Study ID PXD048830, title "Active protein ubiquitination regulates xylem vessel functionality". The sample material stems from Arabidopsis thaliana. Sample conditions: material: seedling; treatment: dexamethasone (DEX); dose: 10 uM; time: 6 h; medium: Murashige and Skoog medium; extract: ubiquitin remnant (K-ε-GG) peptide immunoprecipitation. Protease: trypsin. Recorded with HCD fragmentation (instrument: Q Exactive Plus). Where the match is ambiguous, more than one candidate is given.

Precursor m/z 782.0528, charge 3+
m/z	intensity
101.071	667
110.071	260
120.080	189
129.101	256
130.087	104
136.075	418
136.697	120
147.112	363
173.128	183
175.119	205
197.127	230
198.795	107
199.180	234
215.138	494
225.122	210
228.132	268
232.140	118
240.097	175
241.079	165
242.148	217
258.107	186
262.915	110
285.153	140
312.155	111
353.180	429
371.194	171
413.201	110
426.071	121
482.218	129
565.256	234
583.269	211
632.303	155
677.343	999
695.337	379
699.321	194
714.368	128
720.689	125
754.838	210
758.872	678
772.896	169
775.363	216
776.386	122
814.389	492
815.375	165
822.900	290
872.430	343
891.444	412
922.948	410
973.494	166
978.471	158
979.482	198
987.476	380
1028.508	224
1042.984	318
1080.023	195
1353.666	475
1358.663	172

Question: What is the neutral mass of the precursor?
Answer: The value is 2343.137 Da, the product of (m/z − 1.00728) and 3.

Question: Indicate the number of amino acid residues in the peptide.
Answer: Its length is 18 residues.

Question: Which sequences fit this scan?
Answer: ELQETVQYPVEHPEK[GG]FEK (prob. 98%)

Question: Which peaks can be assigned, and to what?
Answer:
  101.071 imm(Q)
  110.071 imm(H)
  120.080 imm(F)
  129.101 y1-H2O
  130.087 y1-NH3
  136.075 imm(Y)
  147.112 y1
  197.127 internal-PV
  215.138 a2
  225.122 b2-H2O
  228.132 internal-VQ
  240.097 internal-QE-H2O
  242.148 internal-LQ
  258.107 internal-QE
  353.180 b3-H2O
  371.194 b3
  482.218 b4-H2O
  583.269 b5-H2O
  677.343 y10++
  758.872 y11++
  776.386 p-NH3+++
  814.389 y12-NH3++
  822.900 y12++
  872.430 y13++
  891.444 y6
  922.948 y14++
  978.471 y15-H2O++
  987.476 y15++
  1028.508 y7
  1042.984 y16-NH3++
  1353.666 y10

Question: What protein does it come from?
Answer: Cell division control protein 48 homolog A (CDC48A, P54609), residues 491 to 508; it is shared, with other genes numbering 7.

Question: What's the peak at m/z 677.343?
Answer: At m/z 677.343 the ion is y10++, which denotes the last 10 residues (PVEHPEKFEK), charge 2+.

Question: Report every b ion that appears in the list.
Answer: b3.

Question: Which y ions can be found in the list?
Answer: y1, y6, y7, y10, y11, y12, y13, y14 and y15.